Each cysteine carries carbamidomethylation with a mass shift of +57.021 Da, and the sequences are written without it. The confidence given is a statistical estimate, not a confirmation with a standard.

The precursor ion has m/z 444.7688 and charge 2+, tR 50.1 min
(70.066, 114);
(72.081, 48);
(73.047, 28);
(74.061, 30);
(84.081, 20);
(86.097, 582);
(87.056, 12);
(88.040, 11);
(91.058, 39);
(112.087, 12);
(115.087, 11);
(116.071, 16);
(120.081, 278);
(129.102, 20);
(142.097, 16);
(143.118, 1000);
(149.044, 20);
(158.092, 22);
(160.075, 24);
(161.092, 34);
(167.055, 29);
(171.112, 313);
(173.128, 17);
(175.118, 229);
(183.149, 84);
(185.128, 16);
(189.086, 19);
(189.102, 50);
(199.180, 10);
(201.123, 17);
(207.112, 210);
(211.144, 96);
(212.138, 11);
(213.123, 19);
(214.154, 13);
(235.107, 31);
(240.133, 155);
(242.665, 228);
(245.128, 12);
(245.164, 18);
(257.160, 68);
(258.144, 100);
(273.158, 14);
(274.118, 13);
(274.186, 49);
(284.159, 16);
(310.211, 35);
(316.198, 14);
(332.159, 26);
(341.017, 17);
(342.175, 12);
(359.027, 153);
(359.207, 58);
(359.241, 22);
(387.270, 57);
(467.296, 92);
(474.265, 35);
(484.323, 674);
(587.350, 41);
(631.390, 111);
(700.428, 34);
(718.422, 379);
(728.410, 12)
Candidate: GLSFPIVR
ID confidence: near certain
Mods: none | Error: +0.2 ppm | Explained intensity: 85% | Backbone bonds with an ion: 6 of 7 | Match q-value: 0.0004 | Source protein: Heat shock protein Hsp70 (HSP70F, B7GE61) | Organism: Phaeodactylum tricornutum
Fragment ions: 175.118 (y1 +R), 274.186 (y2 +V), 387.270 (y3 +I), 484.323 (y4 +P), 242.665 (y4^2+), 631.390 (y5 +F), 316.198 (y5^2+), 718.422 (y6 +S), 171.112 (b2 +GL), 258.144 (b3 +S), 158.092 (y1-NH3), 257.160 (y2-NH3), 467.296 (y4-NH3), 240.133 (b3-H2O), 143.118 (a2), 173.128 (int(LS-CO)), 183.149 (int(PI-CO)), 201.123 (int(LS)), 207.112 (int(SF-CO)), 211.144 (int(PI)), 235.107 (int(SF)), 245.128 (int(FP)), 310.211 (int(PIV)), 332.159 (int(SFP)), 70.066 (imm P), 72.081 (imm V), 86.097 (imm L/I), 112.087 (imm R-NH3), 120.081 (imm F)

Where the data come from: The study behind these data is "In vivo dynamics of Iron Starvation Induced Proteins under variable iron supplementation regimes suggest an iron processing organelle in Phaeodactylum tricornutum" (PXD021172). Sample origin: Phaeodactylum tricornutum. Conditions of this sample: material: cells. Protein digestion was performed with trypsin. Analysis was carried out on Q Exactive Plus.